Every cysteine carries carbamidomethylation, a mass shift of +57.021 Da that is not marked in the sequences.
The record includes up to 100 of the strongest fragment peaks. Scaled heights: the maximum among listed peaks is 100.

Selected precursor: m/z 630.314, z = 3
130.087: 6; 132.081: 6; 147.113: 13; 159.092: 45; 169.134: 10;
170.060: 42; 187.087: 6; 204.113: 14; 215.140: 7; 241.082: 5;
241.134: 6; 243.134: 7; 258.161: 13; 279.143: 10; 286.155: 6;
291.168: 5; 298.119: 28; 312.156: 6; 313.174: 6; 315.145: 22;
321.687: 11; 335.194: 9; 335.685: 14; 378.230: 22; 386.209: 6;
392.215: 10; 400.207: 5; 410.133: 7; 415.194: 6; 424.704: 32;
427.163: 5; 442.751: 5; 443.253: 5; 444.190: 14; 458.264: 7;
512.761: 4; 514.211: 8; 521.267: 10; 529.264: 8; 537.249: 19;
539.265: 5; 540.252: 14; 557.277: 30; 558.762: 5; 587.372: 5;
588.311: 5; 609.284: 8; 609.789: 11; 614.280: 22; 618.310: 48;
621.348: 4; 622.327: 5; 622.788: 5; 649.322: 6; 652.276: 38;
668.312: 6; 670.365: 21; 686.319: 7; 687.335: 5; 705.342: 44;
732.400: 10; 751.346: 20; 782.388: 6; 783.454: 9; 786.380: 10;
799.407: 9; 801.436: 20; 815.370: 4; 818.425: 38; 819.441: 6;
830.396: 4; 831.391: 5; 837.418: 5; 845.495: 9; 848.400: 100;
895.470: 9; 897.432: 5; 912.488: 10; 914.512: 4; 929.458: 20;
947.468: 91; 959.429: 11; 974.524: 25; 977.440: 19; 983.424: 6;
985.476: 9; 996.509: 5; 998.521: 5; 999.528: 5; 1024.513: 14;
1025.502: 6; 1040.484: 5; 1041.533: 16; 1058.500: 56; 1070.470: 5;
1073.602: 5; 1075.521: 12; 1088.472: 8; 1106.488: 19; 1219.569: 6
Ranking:
- (+43.01)-RKNDILEEPVDSDSTK: confident, 99%
PTMs: carbamylation on the N-terminus | Calculated monoisotopic mass: 1887.9174 Da | Matched intensity: 38% | Bond coverage: 10 of 15 | Taxon: Homo sapiens | Residues whose order the peaks leave open: R1-D4, S12-D13, S14-T15
Annotated peaks: y1 = 147.113, y3 = 335.194, y5 = 537.249, y6 = 652.276, y7 = 751.346, y8 = 848.400, y8++ = 424.704, y9 = 977.440, y10 = 1106.488, y11 = 1219.569, b4 = 557.277, b4++ = 279.143, b5 = 670.365, b5++ = 335.685, b6 = 783.454, b7 = 912.488, b8 = 1041.533, b8++ = 521.267, y1-NH3 = 130.087, y3-H2O++ = 159.092, y8-H2O = 830.396, y9-H2O = 959.429, y10-H2O = 1088.472, b4-H2O = 539.265, b4-NH3 = 540.252, b7-NH3 = 895.470, b8-NH3 = 1024.513, b8-NH3++ = 512.761, int(PVD) = 312.156, int(PVDSD) = 514.211

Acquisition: Sample from Homo sapiens. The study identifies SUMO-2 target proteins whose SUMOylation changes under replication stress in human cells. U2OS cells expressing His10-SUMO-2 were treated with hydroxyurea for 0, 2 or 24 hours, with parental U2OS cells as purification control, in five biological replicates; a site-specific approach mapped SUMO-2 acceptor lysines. Sample details: strain: U2OS; treatment: hydroxyurea; time: 24 h; extract: His10-SUMO-2 conjugate purification (denaturing). Digestion protease: trypsin. Tandem mass spectra were obtained by HCD.